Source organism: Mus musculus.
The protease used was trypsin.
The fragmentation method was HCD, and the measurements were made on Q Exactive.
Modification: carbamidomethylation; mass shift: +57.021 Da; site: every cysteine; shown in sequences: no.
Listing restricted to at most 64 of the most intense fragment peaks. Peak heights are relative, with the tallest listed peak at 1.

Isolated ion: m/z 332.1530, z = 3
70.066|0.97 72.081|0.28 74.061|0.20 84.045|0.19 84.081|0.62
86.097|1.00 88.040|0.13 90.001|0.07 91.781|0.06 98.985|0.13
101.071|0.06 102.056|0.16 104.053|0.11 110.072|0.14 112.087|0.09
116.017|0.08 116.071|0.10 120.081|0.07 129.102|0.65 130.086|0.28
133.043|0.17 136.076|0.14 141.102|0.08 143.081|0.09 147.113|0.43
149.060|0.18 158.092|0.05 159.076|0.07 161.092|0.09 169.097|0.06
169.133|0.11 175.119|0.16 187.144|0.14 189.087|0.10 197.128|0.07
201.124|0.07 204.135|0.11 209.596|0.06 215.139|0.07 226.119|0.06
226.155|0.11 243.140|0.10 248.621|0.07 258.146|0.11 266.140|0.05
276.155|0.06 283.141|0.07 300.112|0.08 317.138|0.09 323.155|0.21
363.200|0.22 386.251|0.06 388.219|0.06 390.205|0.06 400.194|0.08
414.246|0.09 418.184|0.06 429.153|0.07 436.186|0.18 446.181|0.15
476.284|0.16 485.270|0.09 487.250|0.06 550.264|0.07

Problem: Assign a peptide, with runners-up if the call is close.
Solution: CRELCEK (0.99)

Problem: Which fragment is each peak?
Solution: 74.061 [y_1 2+], 84.045 [imm. E-H2O], 84.081 [imm. K-NH3], 86.097 [imm. L/I], 102.056 [imm. E], 112.087 [imm. R-NH3], 129.102 [y_1-H2O], 130.086 [y_1-NH3], 133.043 [a_1], 147.113 [y_1], 159.076 [b_2 2+], 258.146 [y_2-H2O], 276.155 [y_2], 300.112 [b_2-NH3], 317.138 [b_2], 418.184 [a_3], 429.153 [b_3-NH3], 436.186 [y_3], 446.181 [b_3]

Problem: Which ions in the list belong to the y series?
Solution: y1, y2 and y3.

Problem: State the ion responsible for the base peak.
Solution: The annotation at m/z 86.097 is imm. L/I, which stands for the immonium ion of leucine or isoleucine.